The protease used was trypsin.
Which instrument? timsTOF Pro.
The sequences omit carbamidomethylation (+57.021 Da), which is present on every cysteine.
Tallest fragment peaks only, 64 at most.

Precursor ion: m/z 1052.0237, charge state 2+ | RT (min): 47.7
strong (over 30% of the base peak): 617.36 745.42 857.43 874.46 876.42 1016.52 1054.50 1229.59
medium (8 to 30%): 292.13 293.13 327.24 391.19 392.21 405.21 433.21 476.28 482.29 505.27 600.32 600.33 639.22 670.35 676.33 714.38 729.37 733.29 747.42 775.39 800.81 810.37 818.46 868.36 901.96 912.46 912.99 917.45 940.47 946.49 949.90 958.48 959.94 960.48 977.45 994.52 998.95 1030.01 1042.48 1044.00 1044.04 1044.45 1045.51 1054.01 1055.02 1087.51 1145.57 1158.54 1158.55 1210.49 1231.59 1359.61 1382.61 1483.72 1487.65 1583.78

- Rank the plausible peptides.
  YQVLLQEAAETQENELPK (0.99)

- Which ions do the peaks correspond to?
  {"b2+": 292.13, "b3+": 391.19, "y5+": 600.33, "b5+": 617.36, "y6+": 729.37, "b6+": 745.42, "y7+": 857.43, "b7+": 874.46, "y8-H2O+": 940.47, "y8+": 958.48, "b9+": 1016.52, "y9+": 1087.51, "b10+": 1145.57, "y10+": 1158.55, "y11+": 1229.59}

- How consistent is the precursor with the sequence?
  Expected m/z 1052.0339; deviation -9.7 ppm.

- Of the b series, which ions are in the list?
  b2, b3, b5, b6, b7, b9 and b10.

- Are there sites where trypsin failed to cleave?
  Missed sites: 0.

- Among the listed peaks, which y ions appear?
  y5, y6, y7, y8, y9, y10 and y11.